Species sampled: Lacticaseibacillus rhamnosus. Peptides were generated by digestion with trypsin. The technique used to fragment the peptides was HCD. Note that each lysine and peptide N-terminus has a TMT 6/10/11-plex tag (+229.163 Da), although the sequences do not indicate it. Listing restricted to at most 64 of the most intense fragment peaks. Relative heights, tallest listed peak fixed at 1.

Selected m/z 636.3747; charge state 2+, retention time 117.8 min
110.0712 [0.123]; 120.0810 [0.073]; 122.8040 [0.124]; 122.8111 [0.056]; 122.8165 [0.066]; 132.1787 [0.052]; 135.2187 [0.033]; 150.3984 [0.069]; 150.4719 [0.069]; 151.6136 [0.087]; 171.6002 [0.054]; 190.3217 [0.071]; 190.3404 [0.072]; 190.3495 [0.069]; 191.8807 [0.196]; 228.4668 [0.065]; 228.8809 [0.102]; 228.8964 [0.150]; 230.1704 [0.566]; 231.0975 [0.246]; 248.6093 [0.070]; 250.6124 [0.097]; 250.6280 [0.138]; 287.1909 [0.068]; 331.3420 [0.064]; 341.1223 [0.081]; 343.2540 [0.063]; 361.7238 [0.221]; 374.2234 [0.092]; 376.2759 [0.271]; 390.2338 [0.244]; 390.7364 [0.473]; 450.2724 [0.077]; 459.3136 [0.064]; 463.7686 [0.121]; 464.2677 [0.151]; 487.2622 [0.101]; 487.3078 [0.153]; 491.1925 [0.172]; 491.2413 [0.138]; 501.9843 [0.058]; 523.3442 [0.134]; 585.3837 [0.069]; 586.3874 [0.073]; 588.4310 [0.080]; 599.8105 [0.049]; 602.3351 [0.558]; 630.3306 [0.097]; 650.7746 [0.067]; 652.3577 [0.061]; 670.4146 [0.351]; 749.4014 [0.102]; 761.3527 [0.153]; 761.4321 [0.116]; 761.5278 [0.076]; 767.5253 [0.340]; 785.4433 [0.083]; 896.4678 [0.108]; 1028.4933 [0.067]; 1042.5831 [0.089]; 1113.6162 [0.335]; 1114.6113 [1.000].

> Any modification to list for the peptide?
No.

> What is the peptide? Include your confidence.
- GSLDFFK (secure)

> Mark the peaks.
* 376.2759 = y1
* 523.3442 = y2
* 670.4146 = y3
* 785.4433 = y4
* 287.1909 = b1
* 374.2234 = b2
* 487.3078 = b3
* 602.3351 = b4
* 749.4014 = b5
* 896.4678 = b6
* 459.3136 = a3
* 120.0810 = imm F
* 230.1704 = cleaved tag

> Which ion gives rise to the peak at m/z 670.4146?
m/z 670.4146 corresponds to y3, i.e. the last 3 residues (FFK), charge 1+.

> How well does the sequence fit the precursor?
Calculation gives m/z 636.3736, hence an error of +1.7 ppm.

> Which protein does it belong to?
ATP-dependent DNA helicase (CYJ91_08990, A0AAP8J1M7), residues 325 to 331; number of other genes with the same peptide: 2.

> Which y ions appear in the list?
y1, y2, y3 and y4.